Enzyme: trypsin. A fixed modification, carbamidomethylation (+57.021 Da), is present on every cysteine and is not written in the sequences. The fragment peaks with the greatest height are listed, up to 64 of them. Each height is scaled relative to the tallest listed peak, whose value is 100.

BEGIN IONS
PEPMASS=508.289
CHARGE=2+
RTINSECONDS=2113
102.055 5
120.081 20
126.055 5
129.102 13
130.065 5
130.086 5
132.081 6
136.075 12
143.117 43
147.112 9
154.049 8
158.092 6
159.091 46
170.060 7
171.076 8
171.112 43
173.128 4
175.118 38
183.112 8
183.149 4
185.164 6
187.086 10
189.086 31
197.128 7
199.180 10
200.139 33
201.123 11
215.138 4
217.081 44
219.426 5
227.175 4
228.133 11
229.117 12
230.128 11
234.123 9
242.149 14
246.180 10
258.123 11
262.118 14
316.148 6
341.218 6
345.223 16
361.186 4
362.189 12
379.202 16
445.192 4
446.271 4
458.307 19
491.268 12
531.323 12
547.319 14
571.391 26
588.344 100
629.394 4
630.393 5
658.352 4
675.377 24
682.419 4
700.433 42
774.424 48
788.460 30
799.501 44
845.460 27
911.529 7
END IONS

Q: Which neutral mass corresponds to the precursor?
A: Take the m/z, subtract 1.00728, multiply what remains by 2, and you get 1014.563 Da.

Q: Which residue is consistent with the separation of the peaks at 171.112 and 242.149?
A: Peak-to-peak difference 71.037; matches alanine (A), residue mass 71.037.

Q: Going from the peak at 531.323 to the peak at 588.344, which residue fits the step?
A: The residue matching the gap of 57.021 is glycine (G), residue mass 57.021.

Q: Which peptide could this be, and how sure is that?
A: GLAWGGSLVR (99%)

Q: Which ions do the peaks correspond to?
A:
  143.117 a2
  158.092 y1-NH3
  159.091 imm. W
  171.112 b2
  175.118 y1
  242.149 b3
  379.202 y7-NH3²⁺
  531.323 y5
  588.344 y6
  774.424 y7
  845.460 y8

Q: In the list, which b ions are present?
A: b2 and b3.

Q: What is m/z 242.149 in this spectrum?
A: That's b3 at m/z 242.149, in other words the first 3 residues (GLA), charge 1+.